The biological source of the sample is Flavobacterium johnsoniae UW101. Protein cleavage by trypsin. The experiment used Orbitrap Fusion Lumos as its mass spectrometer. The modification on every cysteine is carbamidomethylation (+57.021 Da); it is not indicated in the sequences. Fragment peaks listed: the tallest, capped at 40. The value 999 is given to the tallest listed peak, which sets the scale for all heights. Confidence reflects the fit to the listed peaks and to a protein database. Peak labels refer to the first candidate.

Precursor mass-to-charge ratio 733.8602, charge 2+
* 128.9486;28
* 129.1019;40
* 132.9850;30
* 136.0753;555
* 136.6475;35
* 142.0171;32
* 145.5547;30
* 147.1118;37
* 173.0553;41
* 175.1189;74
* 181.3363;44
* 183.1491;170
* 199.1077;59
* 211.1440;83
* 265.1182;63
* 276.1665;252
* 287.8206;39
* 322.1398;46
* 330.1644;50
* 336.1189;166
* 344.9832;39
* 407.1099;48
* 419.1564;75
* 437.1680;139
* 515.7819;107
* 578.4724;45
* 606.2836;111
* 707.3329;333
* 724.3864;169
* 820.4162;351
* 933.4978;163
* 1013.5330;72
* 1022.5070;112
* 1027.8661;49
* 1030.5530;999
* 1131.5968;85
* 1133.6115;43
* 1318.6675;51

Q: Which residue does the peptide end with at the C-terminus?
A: The residue is arginine (R).

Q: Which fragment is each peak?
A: {"y1": 175.1189, "y2": 276.1665, "y5": 606.2836, "y6": 707.3329, "y7": 820.4162, "y8": 933.4978, "y9": 1030.5530, "y9^2": 515.7819, "y10": 1131.5968, "b2": 173.0553, "b3": 336.1189, "b4": 437.1680, "y9-NH3": 1013.5330, "b4-H2O": 419.1564, "int PI-CO": 183.1491, "int TP": 199.1077, "int PI": 211.1440, "int YT": 265.1182, "int GYT": 322.1398, "imm. Y": 136.0753}

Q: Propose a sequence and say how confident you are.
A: DGYTPILTTNDTR
Match probability: 99%

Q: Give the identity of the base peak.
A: The ion observed at m/z 1030.5530 is y9. It represents the last 9 residues (PILTTNDTR), charge 1+.

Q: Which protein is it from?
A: Chitinase ChiA (chiA, A5FB63), residues 1183 to 1195.